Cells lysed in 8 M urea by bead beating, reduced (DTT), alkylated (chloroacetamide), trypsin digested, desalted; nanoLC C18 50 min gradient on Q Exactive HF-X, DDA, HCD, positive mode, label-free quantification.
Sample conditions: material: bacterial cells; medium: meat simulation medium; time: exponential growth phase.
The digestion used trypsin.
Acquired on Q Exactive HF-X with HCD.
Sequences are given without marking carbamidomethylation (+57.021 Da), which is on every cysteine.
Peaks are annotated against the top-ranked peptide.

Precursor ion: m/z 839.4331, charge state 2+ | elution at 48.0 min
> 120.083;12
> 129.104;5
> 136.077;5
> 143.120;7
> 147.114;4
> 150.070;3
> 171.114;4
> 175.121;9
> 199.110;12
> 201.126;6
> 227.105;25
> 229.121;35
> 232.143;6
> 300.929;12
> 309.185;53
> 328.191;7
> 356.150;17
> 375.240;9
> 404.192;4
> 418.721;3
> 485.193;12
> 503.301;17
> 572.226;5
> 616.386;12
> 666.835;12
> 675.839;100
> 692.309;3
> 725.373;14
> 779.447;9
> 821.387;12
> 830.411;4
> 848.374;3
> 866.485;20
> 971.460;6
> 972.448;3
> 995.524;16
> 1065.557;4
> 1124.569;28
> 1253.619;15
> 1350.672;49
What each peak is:
* 175.121 = y1
* 375.240 = y3
* 503.301 = y4
* 616.386 = y5
* 779.447 = y6
* 866.485 = y7
* 995.524 = y8
* 1124.569 = y9
* 1253.619 = y10
* 1350.672 = y11
* 675.839 = y11(2+)
* 725.373 = y12(2+)
* 229.121 = b2
* 328.191 = b3
* 666.835 = y11-18(2+)
* 201.126 = a2
* 199.110 = internal PE-28
* 227.105 = internal PE
* 356.150 = internal PEE
* 485.193 = internal PEEE
* 572.226 = internal PEEES
* 136.077 = imm. Y
Best candidate: IDVPEEESYIQTVR [almost certain]
Monoisotopic mass: 1676.8257 Da
Precursor mass error: +15.4 ppm
Explained intensity: 75%
Bond coverage: 11 of 13
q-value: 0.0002
Protein match: Response regulator transcription factor (RAK27_06570, A0AAW9K3N5)
Residues: 207-220
Protein's organism: Carnobacterium maltaromaticum
Neutral mass: 1676.852 Da
Stretches of unproven order: I1-D2, T12-V13